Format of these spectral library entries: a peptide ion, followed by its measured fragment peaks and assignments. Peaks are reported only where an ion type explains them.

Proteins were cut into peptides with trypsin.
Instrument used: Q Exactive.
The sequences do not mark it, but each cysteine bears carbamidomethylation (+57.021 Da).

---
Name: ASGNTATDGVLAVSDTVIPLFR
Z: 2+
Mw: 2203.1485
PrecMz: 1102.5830
mz: [175.119,341.218,532.325,645.409,845.526,856.376,1047.586,1146.655,1217.692,1330.776,1486.863,1601.893,1702.936,1773.978]
intensity: [10.6,14.5,70.5,15.0,29.8,12.2,61.0,43.6,63.4,100.0,38.0,23.9,30.9,13.4]
annotation: ["y1","internal-GVLA","y4","y5","y7","b10-H2O","y9","y10","y11","y12","y14","y15","y16","y17"]
Posterior probability: 99%

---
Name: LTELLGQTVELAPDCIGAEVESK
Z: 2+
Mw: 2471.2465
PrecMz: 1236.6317
mz: [197.129,215.139,234.144,326.171,344.181,439.254,457.266,462.256,719.356,992.472,1204.550,1275.590,1388.675,1517.713,1616.782,1717.835,1902.917]
intensity: [9.0,8.7,7.9,16.4,21.2,8.1,22.3,9.4,29.6,28.0,100.0,47.4,18.7,28.8,15.1,16.3,17.5]
annotation: ["b2-H2O","b2","y2","b3-H2O","b3","b4-H2O","b4","y4","y7","y9","y11","y12","y13","y14","y15","y16","y18"]
Posterior probability: 99%

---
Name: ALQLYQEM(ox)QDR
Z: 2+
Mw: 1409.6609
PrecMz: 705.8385
mz: [101.071,136.076,157.133,175.119,185.128,313.187,694.283,758.341,822.341,921.406,985.403,1034.493,1098.493]
intensity: [80.0,46.0,67.3,100.0,47.1,72.7,28.9,43.7,30.1,86.2,60.9,51.6,35.7]
annotation: ["immonium Q","immonium Y","a2","y1","b2","b3","y5","y6-CH4SO","y6","y7-CH4SO","y7","y8-CH4SO","y8"]
Posterior probability: 99%

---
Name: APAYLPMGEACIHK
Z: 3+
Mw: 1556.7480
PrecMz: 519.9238
mz: [110.072,136.076,147.111,169.097,266.161,284.172,332.160,445.245,516.282,542.298,557.287,628.325,814.387,945.428,1042.481]
intensity: [23.6,73.5,34.7,60.0,16.1,30.7,38.2,39.4,32.0,13.2,18.2,40.6,77.1,29.0,100.0]
annotation: ["immonium H","immonium Y","y1","b2","y2-H2O","y2","internal-PAY","internal-PAYL","b5","internal-PAYLP","y4","y5","y7","y8","y9"]
Posterior probability: 99%

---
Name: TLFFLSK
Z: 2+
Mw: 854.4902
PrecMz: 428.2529
mz: [86.097,120.081,129.102,130.086,147.113,187.145,234.148,362.208]
intensity: [93.2,57.0,22.5,11.9,18.2,100.0,39.1,12.9]
annotation: ["immonium L/I","immonium F","y1-H2O","y1-NH3","y1","a2","y2","b3"]
Posterior probability: 90%